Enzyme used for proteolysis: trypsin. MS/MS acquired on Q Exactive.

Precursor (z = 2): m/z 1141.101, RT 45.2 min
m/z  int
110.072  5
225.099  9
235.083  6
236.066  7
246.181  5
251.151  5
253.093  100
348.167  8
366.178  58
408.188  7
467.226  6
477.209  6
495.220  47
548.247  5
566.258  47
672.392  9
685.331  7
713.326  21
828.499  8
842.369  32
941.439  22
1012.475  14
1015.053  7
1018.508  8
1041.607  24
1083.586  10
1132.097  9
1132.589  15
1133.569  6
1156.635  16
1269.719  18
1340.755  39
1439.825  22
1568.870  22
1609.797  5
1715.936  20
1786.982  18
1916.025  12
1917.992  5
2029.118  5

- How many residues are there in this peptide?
  20 amino acid residues.

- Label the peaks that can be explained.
  y2 (246.181); y6 (672.392); y7 (828.499); y9 (1041.607); y10 (1156.635); y11 (1269.719); y12 (1340.755); y13 (1439.825); y14 (1568.870); y15 (1715.936); y16 (1786.982); y17 (1916.025); y18^2 (1015.053); y19^2 (1083.586); b2 (253.093); b3 (366.178); b4 (495.220); b5 (566.258); b6 (713.326); b7 (842.369); b8 (941.439); b9 (1012.475); b14 (1609.797); b18^2 (1018.508); b2-H2O (235.083); b3-H2O (348.167); b4-H2O (477.209); b5-H2O (548.247); a2 (225.099); a4 (467.226); a6 (685.331); parent-H2O^2 (1132.097); parent-NH3^2 (1132.589); int(HL) (251.151); imm(H) (110.072)

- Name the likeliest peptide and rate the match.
  DHLEAFEVALDNVRPTVEVK
Confidence: confident

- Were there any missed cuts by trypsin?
  There are none.

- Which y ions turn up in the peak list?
  y2, y6, y7, y9, y10, y11, y12, y13, y14, y15, y16, y17, y18 and y19.

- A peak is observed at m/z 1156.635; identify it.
  The ion y10 gives the peak at m/z 1156.635; it corresponds to the last 10 residues (DNVRPTVEVK), charge 1+.

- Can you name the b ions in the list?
  b2, b3, b4, b5, b6, b7, b8, b9, b14 and b18.